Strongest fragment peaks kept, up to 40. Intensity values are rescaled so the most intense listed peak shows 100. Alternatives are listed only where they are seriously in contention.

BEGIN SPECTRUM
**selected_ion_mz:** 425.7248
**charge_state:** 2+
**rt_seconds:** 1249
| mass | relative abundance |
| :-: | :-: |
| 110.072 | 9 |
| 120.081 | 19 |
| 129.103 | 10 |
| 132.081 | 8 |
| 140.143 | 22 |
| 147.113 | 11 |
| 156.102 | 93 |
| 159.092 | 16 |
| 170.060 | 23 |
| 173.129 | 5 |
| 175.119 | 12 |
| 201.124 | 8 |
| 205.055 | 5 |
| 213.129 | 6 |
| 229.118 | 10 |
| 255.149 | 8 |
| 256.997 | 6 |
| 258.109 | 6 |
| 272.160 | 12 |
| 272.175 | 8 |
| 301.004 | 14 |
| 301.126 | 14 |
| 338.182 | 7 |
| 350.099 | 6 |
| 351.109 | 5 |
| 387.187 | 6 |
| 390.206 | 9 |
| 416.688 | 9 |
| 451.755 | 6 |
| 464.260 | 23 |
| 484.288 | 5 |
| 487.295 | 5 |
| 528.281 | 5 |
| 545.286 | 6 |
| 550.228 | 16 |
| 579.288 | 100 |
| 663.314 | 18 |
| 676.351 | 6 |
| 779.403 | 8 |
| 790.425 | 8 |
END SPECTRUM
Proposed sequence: AK[Lactyl]DFAAR - 0.90
Measured neutral mass: 849.435 Da
What each peak is: 120.08 is Imm-F, 175.12 is y1, 272.16 is b2, 387.19 is b3, 390.21 is y6²⁺, 464.26 is y4, 579.29 is y5, 779.40 is y6

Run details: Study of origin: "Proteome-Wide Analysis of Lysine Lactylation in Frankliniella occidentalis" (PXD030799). The sample originates from Frankliniella sp. BIOUG14947-G11. The sample: material: whole insect; extract: anti-lactyllysine immunoaffinity enrichment. Proteins were proteolysed with trypsin. Recorded with HCD fragmentation (instrument: Q Exactive HF).